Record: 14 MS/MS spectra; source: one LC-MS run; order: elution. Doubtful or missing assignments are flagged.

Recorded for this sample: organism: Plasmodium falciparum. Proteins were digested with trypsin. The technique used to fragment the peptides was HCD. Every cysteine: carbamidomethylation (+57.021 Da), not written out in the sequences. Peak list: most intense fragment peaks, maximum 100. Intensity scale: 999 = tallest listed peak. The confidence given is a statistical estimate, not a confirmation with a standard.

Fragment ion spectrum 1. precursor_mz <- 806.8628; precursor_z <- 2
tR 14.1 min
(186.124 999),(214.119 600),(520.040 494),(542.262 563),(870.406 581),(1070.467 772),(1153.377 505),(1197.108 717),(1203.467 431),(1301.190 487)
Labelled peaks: 186.124 a2; 214.119 b2; 542.262 y4; 870.406 y7; 1070.467 y9
Possible identities:
#1 NVNTNAEDNVHEEK | fairly high, 90%
PTMs: none; Matched intensity: 57%; Observed mass: 1611.711 Da

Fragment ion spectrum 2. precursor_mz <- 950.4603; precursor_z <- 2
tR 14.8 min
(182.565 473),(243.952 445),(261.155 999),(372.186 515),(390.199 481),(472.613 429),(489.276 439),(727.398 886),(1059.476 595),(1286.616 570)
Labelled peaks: 261.155 y2; 372.186 y3-H2O; 390.199 y3; 489.276 y4; 727.398 b6; 1059.476 y9; 1286.616 y11
Possible identities:
#1 KQEEVINNNNNNVENK | fairly high, 90%
PTMs: none; Matched intensity: 77%; Observed mass: 1898.906 Da

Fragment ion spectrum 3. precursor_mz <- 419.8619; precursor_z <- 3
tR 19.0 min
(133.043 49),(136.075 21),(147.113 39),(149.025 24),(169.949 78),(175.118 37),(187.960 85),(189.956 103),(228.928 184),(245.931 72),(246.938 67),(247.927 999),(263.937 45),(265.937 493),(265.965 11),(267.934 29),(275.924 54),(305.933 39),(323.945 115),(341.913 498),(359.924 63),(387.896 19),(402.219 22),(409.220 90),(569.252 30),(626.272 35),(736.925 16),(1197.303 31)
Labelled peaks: 133.043 a1; 175.118 y1; 402.219 b3; 409.220 y3; 569.252 y4; 626.272 y5
Possible identities:
#1 CKLTEGCSFR | fairly high, 90%
PTMs: only the fixed ones; Matched intensity: 8%; Observed mass: 1256.564 Da

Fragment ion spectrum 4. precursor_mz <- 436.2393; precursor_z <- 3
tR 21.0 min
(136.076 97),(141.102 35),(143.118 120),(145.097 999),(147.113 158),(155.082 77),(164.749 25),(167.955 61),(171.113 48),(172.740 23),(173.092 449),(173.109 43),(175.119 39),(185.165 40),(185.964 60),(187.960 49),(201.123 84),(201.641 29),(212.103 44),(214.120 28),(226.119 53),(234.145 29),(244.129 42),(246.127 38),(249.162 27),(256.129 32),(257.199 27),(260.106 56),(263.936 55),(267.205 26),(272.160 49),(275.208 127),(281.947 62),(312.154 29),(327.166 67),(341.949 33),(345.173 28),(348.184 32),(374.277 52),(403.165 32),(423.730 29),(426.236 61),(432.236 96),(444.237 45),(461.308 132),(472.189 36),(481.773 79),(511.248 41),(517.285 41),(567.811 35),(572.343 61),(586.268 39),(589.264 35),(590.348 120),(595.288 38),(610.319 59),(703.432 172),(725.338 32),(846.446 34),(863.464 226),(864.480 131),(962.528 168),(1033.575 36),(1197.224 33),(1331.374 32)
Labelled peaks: 143.118 AV-CO internal; 145.097 a2; 147.113 y1; 155.082 b2-H2O; 171.113 AV internal; 173.092 b2; 226.119 ATA-H2O internal; 244.129 ATA internal; 256.129 b3-H2O; 257.199 y2-H2O; 260.106 VC internal; 272.160 TAV internal; 275.208 y2; 327.166 b4-H2O; 345.173 b4; 374.277 y3; 403.165 CLE internal; 423.730 y7-NH3(2+); 426.236 b5-H2O; 432.236 y7(2+); 444.237 b5; 461.308 y4; 481.773 y8(2+); 517.285 y9(2+); 567.811 y10(2+); 572.343 y5-H2O; 586.268 b6-H2O; 590.348 y5; 703.432 y6; 846.446 y7-NH3; 863.464 y7; 962.528 y8; 1033.575 y9
Possible identities:
#1 TATAVCLESVKK | high, 99%
PTMs: only the fixed ones; Matched intensity: 73%; Observed mass: 1305.696 Da

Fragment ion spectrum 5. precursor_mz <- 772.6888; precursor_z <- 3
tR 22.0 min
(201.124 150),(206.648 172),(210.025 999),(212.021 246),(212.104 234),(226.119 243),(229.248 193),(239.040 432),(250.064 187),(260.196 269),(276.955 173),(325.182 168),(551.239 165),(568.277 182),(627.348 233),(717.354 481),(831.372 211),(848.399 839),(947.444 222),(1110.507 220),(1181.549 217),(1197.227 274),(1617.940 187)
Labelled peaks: 260.196 y2; 568.277 PNINE internal; 717.354 y6; 831.372 y14(2+); 848.399 y7; 947.444 y8
Possible identities:
#1 SDKPNINEQNNDVMNNNDLK | fairly high, 90%
PTMs: none; Matched intensity: 33%; Observed mass: 2315.045 Da

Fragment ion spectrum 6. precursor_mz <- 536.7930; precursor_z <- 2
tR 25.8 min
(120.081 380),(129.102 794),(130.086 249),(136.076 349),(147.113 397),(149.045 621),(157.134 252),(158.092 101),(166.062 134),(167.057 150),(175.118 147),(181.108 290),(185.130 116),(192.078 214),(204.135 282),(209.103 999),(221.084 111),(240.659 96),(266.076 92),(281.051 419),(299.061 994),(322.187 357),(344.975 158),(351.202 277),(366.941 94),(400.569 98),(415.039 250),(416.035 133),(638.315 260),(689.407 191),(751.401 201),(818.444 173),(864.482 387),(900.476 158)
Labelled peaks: 120.081 imm(F); 129.102 y1-H2O; 130.086 y1-NH3; 147.113 y1; 181.108 a2; 204.135 y2; 209.103 b2; 322.187 b3; 351.202 y3; 638.315 y6; 751.401 y7; 864.482 y8
Possible identities:
#1 AHLLSAEFGK | high, 99%
PTMs: none; Matched intensity: 49%; Observed mass: 1071.571 Da

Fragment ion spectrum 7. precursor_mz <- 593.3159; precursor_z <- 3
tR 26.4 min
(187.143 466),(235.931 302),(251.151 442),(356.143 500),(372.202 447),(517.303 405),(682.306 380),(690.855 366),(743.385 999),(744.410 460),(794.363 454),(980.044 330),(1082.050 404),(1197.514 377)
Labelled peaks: 356.143 PEE internal; 372.202 y6(2+); 517.303 y4; 743.385 y6; 794.363 b7
Possible identities:
#1 DGIIHEEIKPEELQK | low, 60%
Observed mass: 1776.926 Da

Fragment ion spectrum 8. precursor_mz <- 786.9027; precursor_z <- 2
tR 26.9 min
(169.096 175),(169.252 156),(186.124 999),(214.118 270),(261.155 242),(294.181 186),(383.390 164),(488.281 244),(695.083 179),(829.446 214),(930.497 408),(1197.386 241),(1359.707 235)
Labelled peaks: 186.124 a2; 214.118 b2; 261.155 y2; 488.281 y4; 829.446 y7; 930.497 y8
Possible identities:
#1 NVDSNITNNINLNK | fairly high, 90%
PTMs: none; Matched intensity: 64%; Observed mass: 1571.791 Da

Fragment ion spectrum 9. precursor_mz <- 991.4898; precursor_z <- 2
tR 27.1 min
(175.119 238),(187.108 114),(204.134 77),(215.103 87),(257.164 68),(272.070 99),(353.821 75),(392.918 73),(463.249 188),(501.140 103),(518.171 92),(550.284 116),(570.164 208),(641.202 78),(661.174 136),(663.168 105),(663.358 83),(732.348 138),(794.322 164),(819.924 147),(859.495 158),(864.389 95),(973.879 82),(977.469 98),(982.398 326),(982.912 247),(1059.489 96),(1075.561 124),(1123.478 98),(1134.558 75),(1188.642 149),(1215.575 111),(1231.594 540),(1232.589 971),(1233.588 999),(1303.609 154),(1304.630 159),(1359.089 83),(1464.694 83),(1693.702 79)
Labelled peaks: 187.108 a2; 204.134 y2; 215.103 b2; 463.249 y5; 550.284 y6; 663.358 y7; 794.322 b7; 819.924 y16(2+); 859.495 y9; 1075.561 y11; 1123.478 b10; 1188.642 y12
Possible identities:
#1 DVEPSHEISEPVLSGTTGK | high, 99%
PTMs: none; Matched intensity: 21%; Observed mass: 1980.965 Da

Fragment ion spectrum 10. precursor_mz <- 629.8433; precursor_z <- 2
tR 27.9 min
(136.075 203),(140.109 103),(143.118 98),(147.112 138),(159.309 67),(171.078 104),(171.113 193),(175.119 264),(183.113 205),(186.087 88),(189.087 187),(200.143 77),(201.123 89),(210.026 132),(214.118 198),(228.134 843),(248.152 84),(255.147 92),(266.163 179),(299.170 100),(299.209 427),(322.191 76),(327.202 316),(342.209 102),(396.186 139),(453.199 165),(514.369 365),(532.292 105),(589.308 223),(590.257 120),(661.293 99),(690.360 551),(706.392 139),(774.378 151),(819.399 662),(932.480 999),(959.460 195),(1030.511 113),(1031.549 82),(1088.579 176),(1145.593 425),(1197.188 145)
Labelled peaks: 136.075 imm(Y); 143.118 a2; 171.113 b2; 175.119 y1; 200.143 a3; 214.118 GGV internal; 228.134 b3; 255.147 y2-NH3; 299.209 a4; 327.202 b4; 532.292 y4; 589.308 y5; 690.360 y6; 819.399 y7; 932.480 y8; 1031.549 y9; 1088.579 y10; 1145.593 y11
Possible identities:
#1 IGGVIETGPYPR | high, 99%
PTMs: none; Matched intensity: 64%; Observed mass: 1257.672 Da

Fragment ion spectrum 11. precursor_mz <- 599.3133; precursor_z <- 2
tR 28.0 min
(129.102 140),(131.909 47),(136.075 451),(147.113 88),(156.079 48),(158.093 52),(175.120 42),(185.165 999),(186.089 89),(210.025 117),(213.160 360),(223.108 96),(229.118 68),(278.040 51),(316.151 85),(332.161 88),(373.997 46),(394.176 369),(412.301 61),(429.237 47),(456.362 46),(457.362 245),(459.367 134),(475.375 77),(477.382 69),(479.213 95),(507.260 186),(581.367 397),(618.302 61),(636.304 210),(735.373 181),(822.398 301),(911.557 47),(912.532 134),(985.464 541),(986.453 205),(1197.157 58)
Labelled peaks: 129.102 y1-H2O; 136.075 imm(Y); 147.113 y1; 185.165 a2; 213.160 b2; 229.118 VE internal; 316.151 SVE internal; 394.176 y3; 429.237 SVEI internal; 479.213 YSVE internal; 507.260 y4; 636.304 y5; 735.373 y6; 822.398 y7; 985.464 y8
Possible identities:
#1 VIYSVEICSK | high, 99%
PTMs: only the fixed ones; Matched intensity: 65%; Observed mass: 1196.612 Da

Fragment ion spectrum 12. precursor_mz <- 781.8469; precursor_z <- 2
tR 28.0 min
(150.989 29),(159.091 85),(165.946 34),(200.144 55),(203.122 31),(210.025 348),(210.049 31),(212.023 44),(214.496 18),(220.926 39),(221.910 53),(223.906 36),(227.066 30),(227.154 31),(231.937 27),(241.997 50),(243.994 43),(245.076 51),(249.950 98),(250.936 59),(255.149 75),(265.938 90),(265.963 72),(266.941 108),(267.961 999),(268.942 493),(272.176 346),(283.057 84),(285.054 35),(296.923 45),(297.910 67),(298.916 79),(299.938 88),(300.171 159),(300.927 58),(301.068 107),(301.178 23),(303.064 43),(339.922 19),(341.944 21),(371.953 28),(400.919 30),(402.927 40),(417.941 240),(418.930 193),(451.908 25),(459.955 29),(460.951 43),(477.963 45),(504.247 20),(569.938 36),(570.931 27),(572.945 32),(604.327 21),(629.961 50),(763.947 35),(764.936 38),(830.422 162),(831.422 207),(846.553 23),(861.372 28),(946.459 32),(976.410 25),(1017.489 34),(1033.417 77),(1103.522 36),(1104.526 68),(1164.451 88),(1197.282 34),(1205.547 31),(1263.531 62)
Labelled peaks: 159.091 imm(W); 272.176 a2; 300.171 b2; 504.247 y4; 861.372 y7; 976.410 y8; 1033.417 y9; 1164.451 y10; 1263.531 y11
Possible identities:
#1 WIVMGDNNENNEK | fairly high, 90%
PTMs: none; Matched intensity: 15%; Observed mass: 1561.679 Da

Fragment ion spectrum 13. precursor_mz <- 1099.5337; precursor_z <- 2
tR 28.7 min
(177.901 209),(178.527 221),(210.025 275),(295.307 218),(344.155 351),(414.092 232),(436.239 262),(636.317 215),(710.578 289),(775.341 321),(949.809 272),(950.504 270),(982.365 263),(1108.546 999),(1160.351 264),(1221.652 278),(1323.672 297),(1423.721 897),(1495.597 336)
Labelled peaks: 344.155 b3; 436.239 y4; 636.317 y6; 775.341 b7; 1108.546 y11; 1423.721 y14
Possible identities:
#1 TNQMSNVTTIGTSNLAESTTK | fairly high, 90%
PTMs: none; Matched intensity: 47%; Observed mass: 2197.053 Da

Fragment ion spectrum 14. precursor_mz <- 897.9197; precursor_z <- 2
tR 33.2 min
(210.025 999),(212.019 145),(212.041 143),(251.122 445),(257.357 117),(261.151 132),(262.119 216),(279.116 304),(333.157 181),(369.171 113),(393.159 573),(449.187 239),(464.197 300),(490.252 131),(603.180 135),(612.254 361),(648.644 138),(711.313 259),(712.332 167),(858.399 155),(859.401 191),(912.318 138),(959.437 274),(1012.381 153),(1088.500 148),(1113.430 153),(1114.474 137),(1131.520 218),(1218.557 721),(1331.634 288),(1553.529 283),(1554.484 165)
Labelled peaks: 251.122 a2; 279.116 b2; 333.157 FNA internal; 393.159 b3; 464.197 b4; 490.252 y4; 1131.520 y10; 1218.557 y11; 1331.634 y12
Possible identities:
#1 MFNALSNENGNLDDLK | fairly high, 90%
PTMs: none; Matched intensity: 39%; Observed mass: 1793.825 Da